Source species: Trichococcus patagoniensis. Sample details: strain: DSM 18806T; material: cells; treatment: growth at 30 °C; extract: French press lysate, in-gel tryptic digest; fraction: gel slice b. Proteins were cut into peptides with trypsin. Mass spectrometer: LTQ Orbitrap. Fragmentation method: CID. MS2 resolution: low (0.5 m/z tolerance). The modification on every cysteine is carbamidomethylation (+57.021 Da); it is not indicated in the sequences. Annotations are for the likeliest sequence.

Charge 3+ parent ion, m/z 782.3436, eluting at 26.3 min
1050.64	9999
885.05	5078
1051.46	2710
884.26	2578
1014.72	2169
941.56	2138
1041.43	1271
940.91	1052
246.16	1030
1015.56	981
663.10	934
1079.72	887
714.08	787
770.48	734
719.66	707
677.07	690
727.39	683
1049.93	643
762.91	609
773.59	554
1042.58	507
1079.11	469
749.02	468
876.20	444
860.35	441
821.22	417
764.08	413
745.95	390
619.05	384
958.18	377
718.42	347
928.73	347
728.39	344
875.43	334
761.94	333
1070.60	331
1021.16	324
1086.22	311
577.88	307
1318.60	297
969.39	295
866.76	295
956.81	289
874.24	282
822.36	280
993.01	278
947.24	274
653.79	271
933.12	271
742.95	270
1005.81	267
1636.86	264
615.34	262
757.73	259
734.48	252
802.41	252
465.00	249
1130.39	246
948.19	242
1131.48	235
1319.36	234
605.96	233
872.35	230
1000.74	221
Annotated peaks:
- y2, 246.16
- y6, 734.48
- y7, 821.22
- y10, 1130.39
- y12 2+, 663.10
- y13 2+, 727.39
- y15 2+, 884.26
- y16 2+, 940.91
- y17 2+, 1014.72
- y18 2+, 1079.11
- b4, 465.00
- b13 2+, 762.91
- b17 2+, 993.01
- b18 2+, 1050.64
- b19 2+, 1086.22
- b18-H2O 2+, 1041.43
- y7 13C, 822.36
Proposed sequence: TSEFLWQEGHTAHSDEEDAR
Chance of being right: 99%
Mods: none | Precursor error: +4.1 ppm | Bond coverage: 12 of 19 | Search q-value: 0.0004 | Taxon: Trichococcus patagoniensis | Precursor neutral mass: 2344.009 Da | Order not shown by the fragments: T1-S2, W6-Q7, G9-H10, T11-H13, D15-E17